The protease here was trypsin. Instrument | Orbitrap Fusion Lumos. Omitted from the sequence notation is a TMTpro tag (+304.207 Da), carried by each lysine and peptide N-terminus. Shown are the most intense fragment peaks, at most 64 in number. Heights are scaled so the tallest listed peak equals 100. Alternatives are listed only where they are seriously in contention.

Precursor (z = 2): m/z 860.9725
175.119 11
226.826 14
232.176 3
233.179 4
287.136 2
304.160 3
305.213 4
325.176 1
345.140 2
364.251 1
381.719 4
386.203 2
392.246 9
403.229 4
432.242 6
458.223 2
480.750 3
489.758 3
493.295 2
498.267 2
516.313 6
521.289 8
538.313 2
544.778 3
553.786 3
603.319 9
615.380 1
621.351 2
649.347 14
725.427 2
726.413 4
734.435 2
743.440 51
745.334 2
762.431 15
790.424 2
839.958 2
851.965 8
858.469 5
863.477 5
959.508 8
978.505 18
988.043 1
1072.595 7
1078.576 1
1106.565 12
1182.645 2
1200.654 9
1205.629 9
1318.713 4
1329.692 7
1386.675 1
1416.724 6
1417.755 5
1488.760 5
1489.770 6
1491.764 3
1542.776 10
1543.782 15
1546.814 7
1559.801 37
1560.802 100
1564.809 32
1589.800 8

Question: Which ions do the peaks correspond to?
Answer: 175.12: y1, 304.16: y2, 403.23: y3, 516.31: y4, 615.38: y5, 743.44: y6, 858.47: y7, 959.51: y8, 1072.60: y9, 1200.65: y10, 1329.69: y11, 392.25: b1, 521.29: b2, 649.35: b3, 762.43: b4, 863.48: b5, 978.51: b6, 1106.57: b7, 1205.63: b8, 1318.71: b9, 1546.81: b11, 287.14: y2-NH3, 386.20: y3-NH3, 725.43: y6-H2O, 726.41: y6-NH3, 1182.65: y10-H2O, 364.25: a1, 493.30: a2, 621.35: a3, 734.44: a4, 851.97: prec-H2O(2+), 345.14: internal TDQ, 458.22: internal QLTD, 305.21: intact tag

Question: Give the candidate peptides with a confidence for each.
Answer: SEQLTDQVLVER (prob. 99%)

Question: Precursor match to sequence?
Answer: Against the calculated m/z of 860.9737, the error is -1.3 ppm.

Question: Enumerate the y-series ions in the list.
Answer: y1, y2, y3, y4, y5, y6, y7, y8, y9, y10 and y11.

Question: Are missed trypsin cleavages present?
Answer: The peptide contains none.

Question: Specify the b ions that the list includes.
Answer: b1, b2, b3, b4, b5, b6, b7, b8, b9 and b11.